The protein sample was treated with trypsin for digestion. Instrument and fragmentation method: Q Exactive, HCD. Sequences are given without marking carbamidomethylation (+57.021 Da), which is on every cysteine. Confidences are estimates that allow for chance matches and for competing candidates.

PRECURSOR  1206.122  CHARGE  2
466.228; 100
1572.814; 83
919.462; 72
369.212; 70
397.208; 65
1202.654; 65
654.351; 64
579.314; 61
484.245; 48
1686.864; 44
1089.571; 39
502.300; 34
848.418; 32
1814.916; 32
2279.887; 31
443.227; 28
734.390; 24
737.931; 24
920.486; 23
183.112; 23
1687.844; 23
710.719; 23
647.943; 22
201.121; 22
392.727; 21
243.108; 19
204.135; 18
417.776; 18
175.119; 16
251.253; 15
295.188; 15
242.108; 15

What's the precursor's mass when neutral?
M = (m/z − 1.00728) × 2 = 2410.229 Da.

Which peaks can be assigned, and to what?
204.14	y2 +GK
502.30	y6
734.39	y8 +TM
848.42	y9 +N
919.46	y10 +A
1089.57	y12 +AV
1202.65	y13 +L
1572.81	y16 +PSW
1686.86	y17 +N
1814.92	y19 +GA
397.21	b4
484.25	b5 +S
654.35	b7 +IG
466.23	b5-H2O
579.31	b6-H2O
369.21	a4
183.11	internal IS-H2O
201.12	internal IS
243.11	internal GAN

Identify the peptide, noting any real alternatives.
(-17.03)-QTAISIGANPSWLAVANTMGAGIGK, probability 99%

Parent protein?
L-lactate permease (HMP0721_1532, E6MHP7, Pseudoramibacter alactolyticus), residues 441 to 465.

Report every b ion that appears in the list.
b4, b5 and b7.

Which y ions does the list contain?
y2, y6, y8, y9, y10, y12, y13, y16, y17 and y19.